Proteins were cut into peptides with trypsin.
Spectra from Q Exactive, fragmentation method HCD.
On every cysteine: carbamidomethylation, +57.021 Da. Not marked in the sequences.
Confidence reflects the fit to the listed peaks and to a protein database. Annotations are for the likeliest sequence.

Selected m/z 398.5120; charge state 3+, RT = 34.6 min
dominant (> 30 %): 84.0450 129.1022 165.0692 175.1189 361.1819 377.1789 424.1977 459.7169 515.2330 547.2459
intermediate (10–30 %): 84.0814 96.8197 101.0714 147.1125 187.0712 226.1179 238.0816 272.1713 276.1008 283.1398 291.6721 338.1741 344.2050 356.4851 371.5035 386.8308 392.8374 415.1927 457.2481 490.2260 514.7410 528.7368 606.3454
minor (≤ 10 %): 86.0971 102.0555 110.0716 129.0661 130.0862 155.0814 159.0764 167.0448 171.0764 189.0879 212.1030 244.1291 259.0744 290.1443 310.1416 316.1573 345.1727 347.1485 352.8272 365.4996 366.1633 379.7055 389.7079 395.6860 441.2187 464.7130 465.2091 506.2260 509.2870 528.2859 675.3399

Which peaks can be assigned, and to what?
Imm-E-18 = 84.0450, Imm-K-17 = 84.0814, Imm-Q = 101.0714, Imm-E = 102.0555, internal-AG = 129.0661, internal-GE-28 = 159.0764, y1 = 175.1189, internal-GE = 187.0712, b2-64 = 212.1030, internal-DK = 244.1291, b2-17 = 259.0744, b2 = 276.1008, b3-64 = 283.1398, y2 = 290.1443, y6^2+ = 338.1741, y3 = 361.1819, parent-64^3+ = 377.1789, parent-17^3+ = 392.8374, y7^2+ = 395.6860, y8-18^2+ = 415.1927, y8^2+ = 424.1977, y9^2+ = 459.7169, y4 = 490.2260, y10-18^2+ = 514.7410, y10-17^2+ = 515.2330, y5 = 547.2459, y6 = 675.3399

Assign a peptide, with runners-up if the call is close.
M[Oxidation]QAGDKGEADR [firm, 99%]

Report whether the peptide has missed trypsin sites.
missed=1; after K6.

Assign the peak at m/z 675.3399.
The identity of the m/z 675.3399 peak is y6: the last 6 residues (KGEADR), charge 1+.

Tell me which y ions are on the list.
y1, y2, y3, y4, y5, y6, y7, y8 and y9.

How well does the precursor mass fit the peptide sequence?
Calculation gives m/z 398.5120, hence an error of -0.1 ppm.